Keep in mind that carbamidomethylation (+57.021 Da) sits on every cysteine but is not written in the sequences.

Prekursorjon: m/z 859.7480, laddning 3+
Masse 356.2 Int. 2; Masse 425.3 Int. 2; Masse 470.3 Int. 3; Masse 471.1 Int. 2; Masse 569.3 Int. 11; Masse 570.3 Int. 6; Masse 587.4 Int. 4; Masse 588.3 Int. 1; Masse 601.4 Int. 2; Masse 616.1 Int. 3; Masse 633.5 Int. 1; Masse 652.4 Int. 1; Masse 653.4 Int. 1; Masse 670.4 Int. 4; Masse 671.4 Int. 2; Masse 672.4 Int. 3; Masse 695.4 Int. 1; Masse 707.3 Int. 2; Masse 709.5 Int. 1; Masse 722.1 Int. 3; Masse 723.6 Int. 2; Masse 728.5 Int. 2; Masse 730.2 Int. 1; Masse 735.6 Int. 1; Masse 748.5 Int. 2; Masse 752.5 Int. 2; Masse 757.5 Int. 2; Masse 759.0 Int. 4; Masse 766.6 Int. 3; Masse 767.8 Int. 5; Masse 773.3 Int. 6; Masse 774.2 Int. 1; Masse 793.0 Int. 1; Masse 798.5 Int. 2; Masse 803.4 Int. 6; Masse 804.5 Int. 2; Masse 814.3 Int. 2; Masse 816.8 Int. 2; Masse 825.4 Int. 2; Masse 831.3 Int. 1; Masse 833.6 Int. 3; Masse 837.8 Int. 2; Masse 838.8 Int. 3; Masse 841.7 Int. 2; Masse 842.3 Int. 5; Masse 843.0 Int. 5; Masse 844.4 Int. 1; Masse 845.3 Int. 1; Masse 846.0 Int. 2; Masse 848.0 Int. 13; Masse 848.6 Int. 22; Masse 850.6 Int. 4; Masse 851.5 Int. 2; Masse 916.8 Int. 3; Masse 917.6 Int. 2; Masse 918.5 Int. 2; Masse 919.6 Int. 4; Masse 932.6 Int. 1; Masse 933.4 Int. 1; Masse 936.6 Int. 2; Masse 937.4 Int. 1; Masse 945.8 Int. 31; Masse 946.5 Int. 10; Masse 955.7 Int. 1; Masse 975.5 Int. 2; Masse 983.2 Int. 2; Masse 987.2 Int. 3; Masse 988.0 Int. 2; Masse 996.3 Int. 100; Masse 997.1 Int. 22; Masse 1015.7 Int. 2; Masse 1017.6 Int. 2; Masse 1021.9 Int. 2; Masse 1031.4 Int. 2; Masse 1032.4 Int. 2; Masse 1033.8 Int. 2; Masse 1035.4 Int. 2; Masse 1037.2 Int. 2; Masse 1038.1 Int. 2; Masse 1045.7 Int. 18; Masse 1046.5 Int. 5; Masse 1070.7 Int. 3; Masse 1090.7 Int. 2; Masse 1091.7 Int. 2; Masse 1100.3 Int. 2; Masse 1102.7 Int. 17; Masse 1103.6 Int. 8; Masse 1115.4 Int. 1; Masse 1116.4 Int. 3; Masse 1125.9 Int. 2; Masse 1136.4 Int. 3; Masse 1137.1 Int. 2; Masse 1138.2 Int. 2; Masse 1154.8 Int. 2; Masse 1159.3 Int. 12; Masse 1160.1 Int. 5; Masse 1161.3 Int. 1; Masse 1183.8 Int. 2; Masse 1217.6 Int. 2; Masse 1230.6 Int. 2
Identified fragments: 616.1 y11²⁺, 672.4 y12²⁺, 722.1 y13²⁺, 803.4 y14²⁺, 945.8 y17²⁺, 996.3 y18²⁺, 1045.7 y19²⁺, 850.6 b16²⁺, 470.3 b4-H2O, 670.4 b6-H2O, 569.3 b5-H2O or y15³⁺, 1102.7 y20²⁺ or b20²⁺, 1159.3 y21²⁺ or b21²⁺, 671.4 b6-H2O M+1
Rank 1: EMLNVTGQVYVLGTHGMEDELNK, almost certain
Elemental formula: C110H177N29O38S2 | Monoisotopic mass: 2576.2251 Da | Mass error: -1.1 ppm | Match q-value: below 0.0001 | Order not fixed by the main ion series: E1-N4, G7-V9, G13-G16, M17-K23

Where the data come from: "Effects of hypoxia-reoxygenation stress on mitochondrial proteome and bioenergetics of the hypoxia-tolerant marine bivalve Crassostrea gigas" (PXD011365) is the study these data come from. Organism(s): Magallana gigas. Sample details: material: gill mitochondria; extract: phosphoprotein-enriched mitochondrial proteins. Peptides were generated by digestion with trypsin. MS2 resolution: low (0.5 m/z tolerance).